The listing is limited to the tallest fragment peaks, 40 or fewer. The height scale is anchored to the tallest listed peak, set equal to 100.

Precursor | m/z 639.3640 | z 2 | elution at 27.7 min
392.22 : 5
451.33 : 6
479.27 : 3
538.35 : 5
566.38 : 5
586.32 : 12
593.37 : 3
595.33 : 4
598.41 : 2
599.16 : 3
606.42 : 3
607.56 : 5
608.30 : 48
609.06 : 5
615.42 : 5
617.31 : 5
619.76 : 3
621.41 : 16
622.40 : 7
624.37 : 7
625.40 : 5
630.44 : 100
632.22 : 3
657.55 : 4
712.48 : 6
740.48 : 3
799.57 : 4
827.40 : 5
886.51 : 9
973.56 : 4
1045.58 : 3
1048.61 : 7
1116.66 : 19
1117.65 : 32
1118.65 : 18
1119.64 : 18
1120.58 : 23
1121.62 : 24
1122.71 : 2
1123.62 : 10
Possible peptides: {"[TMTpro]-SSSSSSK[TMTpro]": "confident, 99%"}
Calculated mass: 1276.7120 Da
Precursor error: +1.1 ppm
Share of listed intensity explained: 41%
Bonds covered: 5 of 6
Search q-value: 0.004
Measured neutral mass: 1276.713 Da
Order not shown by the fragments: none
Fragment matches:
392.22,b1
479.27,b2
566.38,b3
608.30,y3-NH3
630.44,prec-H2O^2+
712.48,y4
740.48,b5
827.40,b6
886.51,y6

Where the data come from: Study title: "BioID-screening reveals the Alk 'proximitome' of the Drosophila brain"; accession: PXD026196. The material is from Drosophila melanogaster. Recorded for this sample: material: larval brain; extract: streptavidin pull-down of biotinylated proteins. Proteins were digested with trypsin. Instrument: Orbitrap Fusion Lumos (fragmentation by CID). Fragment m/z values are accurate only to about 0.5.